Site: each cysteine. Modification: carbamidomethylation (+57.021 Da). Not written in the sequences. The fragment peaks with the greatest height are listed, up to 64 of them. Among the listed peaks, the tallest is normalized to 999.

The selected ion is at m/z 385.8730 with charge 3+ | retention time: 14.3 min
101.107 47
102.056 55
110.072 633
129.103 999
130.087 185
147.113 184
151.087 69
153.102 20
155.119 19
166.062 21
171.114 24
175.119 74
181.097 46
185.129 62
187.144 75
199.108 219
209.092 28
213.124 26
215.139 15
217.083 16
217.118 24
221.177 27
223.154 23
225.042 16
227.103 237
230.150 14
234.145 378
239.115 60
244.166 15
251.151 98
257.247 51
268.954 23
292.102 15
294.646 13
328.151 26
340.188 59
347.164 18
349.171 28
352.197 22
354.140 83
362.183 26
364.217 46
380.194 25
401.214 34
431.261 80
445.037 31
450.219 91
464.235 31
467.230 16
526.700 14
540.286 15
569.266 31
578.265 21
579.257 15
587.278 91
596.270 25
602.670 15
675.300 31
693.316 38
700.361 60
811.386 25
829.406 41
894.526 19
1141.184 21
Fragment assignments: 129.103: y1-H2O, 110.072: Imm-H, 234.145: y2, 130.087: y1-NH3, 147.113: y1, 450.219: y4, 587.278: y5, 354.140: int HTD, 700.361: y6, 340.188: int PEL, 102.056: Imm-E, 101.107: a1, 829.406: y7, 693.316: int PELHTD, 569.266: y5-H2O, 349.171: y3, 328.151: int TPE, 213.124: b2-NH3, 380.194: p-NH3+++, 217.118: y2-NH3, 352.197: int LHT, 230.150: b2
Candidates:
1. KTPELHTDSK | confident, 99%
Modifications: none; Molecular formula: C49H82N14O18; Calculated monoisotopic mass: 1154.5932 Da; Bond coverage: 8 of 9; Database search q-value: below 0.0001; Protein: Uncharacterized protein (HMPREF9195_01290, A0AA87TF21); Position in protein: 95-104; Neutral mass: 1154.597 Da; Residues whose order the peaks leave open: K1-T2

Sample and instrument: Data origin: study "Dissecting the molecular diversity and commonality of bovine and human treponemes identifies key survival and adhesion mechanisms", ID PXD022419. Sample conditions: material: cell pellet. The protease here was trypsin. Instrument = Q Exactive.